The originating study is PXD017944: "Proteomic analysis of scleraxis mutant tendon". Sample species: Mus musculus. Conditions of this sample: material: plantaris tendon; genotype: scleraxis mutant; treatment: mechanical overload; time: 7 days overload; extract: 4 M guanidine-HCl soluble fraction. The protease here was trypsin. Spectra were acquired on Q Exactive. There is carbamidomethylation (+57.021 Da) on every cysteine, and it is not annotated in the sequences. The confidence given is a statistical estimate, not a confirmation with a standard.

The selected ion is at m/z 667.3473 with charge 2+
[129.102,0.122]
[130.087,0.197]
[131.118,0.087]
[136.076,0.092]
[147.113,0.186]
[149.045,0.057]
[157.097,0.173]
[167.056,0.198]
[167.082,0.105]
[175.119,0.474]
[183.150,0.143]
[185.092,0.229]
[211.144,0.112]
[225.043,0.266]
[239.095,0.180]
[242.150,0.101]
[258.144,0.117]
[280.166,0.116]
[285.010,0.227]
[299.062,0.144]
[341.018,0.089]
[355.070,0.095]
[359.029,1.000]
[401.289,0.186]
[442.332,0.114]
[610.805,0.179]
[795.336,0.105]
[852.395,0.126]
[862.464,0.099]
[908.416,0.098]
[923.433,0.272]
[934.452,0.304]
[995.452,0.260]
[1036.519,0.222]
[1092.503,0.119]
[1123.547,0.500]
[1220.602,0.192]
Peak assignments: y1 at 147.11; y6 at 852.40; y7 at 923.43; y8 at 1036.52; y9 at 1123.55; y10 at 1220.60; y10^2 at 610.81; b2 at 211.14; y1-H2O at 129.10; y1-NH3 at 130.09; b3-H2O at 280.17; a2 at 183.15; imm Y at 136.08
Top hit: LPSLAFLYMEK, carrying a sodium ion in place of a proton (+21.982 Da) at an undetermined site
Posterior probability: 90%
Protein: Prolargin (Prelp, Q9JK53)